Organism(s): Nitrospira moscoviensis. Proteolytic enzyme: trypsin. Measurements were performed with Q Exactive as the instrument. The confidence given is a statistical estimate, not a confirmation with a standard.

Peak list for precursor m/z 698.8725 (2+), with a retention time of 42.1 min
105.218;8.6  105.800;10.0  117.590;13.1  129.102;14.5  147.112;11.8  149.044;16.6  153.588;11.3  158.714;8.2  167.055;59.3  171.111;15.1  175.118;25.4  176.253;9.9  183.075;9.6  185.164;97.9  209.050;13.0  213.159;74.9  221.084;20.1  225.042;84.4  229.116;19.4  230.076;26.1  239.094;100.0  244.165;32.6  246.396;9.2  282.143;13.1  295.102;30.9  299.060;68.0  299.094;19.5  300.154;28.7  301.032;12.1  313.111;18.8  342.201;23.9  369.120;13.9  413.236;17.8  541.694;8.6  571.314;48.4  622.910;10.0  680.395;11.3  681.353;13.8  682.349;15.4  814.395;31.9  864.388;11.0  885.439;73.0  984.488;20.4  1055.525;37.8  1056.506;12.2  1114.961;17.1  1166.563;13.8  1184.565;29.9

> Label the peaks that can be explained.
175.12 y1, 571.31 y5, 814.40 y7, 885.44 y8, 213.16 b2, 342.20 b3, 413.24 b4, 682.35 y6-NH3, 1166.56 y11-H2O, 185.16 a2, 282.14 int. VEA-H2O, 300.15 int. VEA

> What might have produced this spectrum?
LVEAVADQPGIER (almost certain, 99%)

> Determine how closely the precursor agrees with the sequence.
That is an error of -3.8 ppm, since the calculated m/z is 698.8752.